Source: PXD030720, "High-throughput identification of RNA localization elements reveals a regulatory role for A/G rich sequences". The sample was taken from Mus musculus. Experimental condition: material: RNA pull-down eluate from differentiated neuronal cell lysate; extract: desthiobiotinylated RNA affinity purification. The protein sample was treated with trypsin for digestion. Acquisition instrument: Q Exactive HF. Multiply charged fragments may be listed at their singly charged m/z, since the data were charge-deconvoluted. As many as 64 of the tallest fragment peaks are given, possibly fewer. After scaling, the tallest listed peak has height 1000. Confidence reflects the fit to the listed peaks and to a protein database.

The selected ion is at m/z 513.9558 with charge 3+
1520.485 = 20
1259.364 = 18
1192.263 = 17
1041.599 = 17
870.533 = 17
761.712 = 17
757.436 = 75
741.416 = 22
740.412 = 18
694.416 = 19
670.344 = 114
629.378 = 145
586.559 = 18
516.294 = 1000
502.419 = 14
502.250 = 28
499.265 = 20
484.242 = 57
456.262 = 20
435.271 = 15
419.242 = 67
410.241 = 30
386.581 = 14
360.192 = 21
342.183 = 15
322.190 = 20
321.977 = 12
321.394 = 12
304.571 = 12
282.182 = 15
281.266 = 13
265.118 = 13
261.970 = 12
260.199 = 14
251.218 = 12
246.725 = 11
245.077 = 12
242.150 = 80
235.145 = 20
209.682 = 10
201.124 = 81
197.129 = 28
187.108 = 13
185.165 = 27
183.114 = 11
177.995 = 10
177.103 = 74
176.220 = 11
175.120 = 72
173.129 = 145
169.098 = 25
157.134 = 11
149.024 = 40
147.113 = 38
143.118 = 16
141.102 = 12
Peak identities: {"y1 +R": 175.120, "y2 +F": 322.190, "y3 +P": 419.242, "y4 +P": 516.294, "y5 +I": 629.378, "y6 +Q": 757.436, "b2 +VT": 201.124, "b5 +VSD": 502.250, "b7 +PA": 670.344, "y4-NH3": 499.265, "y6-NH3": 740.412, "b2-H2O": 183.114, "b3-H2O": 282.182, "b5-H2O": 484.242, "a2": 173.129, "int PA-CO": 141.102, "int PA": 169.098, "int VS": 187.108, "int LQ": 242.150, "int PPF": 342.183, "int PALQ": 410.241}
Rank 1: VTVSDPALQIPPFR
Confidence: firm
PTMs: none; Chemical formula: C71H114N18O20; Calculated mass: 1538.8457 Da; Intensity explained: 76%; Bonds covered: 9 of 13; From protein: RNA helicase aquarius (Aqr, Q8CFQ3); Position in protein: 735-748; Species: Mus musculus; Neutral mass: 1538.846 Da; Order not fixed by the main ion series: V1-T2, V3-D5, P6-A7